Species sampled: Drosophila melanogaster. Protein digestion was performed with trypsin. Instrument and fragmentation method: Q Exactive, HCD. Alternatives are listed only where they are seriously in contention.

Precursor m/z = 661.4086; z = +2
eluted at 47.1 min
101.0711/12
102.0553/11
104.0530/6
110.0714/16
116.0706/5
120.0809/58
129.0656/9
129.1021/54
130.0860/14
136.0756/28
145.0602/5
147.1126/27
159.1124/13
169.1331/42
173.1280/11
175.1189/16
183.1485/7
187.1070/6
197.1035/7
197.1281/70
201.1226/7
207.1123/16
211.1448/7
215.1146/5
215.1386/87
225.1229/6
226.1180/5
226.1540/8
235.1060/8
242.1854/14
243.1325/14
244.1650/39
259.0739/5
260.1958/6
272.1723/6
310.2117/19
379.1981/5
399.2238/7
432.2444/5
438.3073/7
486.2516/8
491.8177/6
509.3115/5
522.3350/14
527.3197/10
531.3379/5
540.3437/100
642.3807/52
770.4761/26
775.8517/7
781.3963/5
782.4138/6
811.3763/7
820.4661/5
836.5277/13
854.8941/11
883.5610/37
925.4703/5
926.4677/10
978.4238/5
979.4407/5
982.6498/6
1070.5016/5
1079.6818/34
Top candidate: EIPVIKPISTPK - 99%
Calculated monoisotopic mass: 1320.8017 Da
Precursor mass error: +0.7 ppm
Share of listed intensity explained: 67%
Bond coverage: 8 of 11
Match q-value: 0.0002
Labelled peaks: 147.1126 y1 | 244.1650 y2 | 432.2444 y4 | 642.3807 y6 | 770.4761 y7 | 883.5610 y8 | 491.8177 y9^2 | 1079.6818 y10 | 540.3437 y10^2 | 243.1325 b2 | 129.1021 y1-H2O | 130.0860 y1-NH3 | 226.1540 y2-H2O | 527.3197 y5-H2O | 531.3379 y10-H2O^2 | 225.1229 b2-H2O | 102.0553 a1 | 215.1386 a2 | 169.1331 int. PV-CO | 173.1280 int. IS-CO | 183.1485 int. IP-CO | 197.1281 int. PV | 201.1226 int. IS | 211.1448 int. IP | 242.1854 int. IK | 310.2117 int. IPV | 399.2238 int. PIST | 438.3073 int. PVIK